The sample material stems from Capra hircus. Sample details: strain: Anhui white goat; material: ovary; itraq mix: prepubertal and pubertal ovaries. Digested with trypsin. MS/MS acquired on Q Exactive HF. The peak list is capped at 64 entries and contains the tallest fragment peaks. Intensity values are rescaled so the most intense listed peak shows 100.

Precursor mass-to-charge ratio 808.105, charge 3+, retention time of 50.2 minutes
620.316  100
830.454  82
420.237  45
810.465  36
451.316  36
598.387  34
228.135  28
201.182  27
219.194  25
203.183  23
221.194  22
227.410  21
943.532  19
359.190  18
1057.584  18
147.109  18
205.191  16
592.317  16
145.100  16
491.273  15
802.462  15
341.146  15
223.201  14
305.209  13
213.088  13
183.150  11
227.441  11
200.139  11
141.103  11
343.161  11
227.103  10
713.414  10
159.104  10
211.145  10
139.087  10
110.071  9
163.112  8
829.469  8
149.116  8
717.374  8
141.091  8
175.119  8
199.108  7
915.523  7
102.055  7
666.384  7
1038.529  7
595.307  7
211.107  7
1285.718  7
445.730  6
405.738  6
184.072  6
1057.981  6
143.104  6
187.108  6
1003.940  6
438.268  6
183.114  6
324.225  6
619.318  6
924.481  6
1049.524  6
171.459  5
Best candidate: (itraq8)-N(deam)AEPLINLDVNNPDFK(itraq8)
Confidence: almost certain
Mods: an iTRAQ 8-plex tag on the N-terminus, deamidation on N1 and an iTRAQ 8-plex tag on K16 | Molecular formula: C94[13C]14H172N26[15N]2O34 | Bond coverage: 12 of 15 | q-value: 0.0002 | Taxon: Capra hircus
What each peak is:
* 620.316 = b3+
* 830.454 = b5+
* 420.237 = b1+
* 810.465 = y4+
* 451.316 = y1+
* 598.387 = y2+
* 228.135 = int IN
* 943.532 = b6+
* 1057.584 = b7+
* 592.317 = a3+
* 491.273 = b2+
* 802.462 = a5+
* 213.088 = int PD
* 183.150 = int PL-CO
* 200.139 = int IN-CO
* 343.161 = int NLD
* 227.103 = int EP
* 713.414 = y3+
* 211.145 = int PL
* 717.374 = b4+
* 199.108 = int EP-CO
* 102.055 = Imm-E
* 666.384 = int PLINLD
* 1285.718 = b9+
* 405.738 = y4++
* 438.268 = int PLIN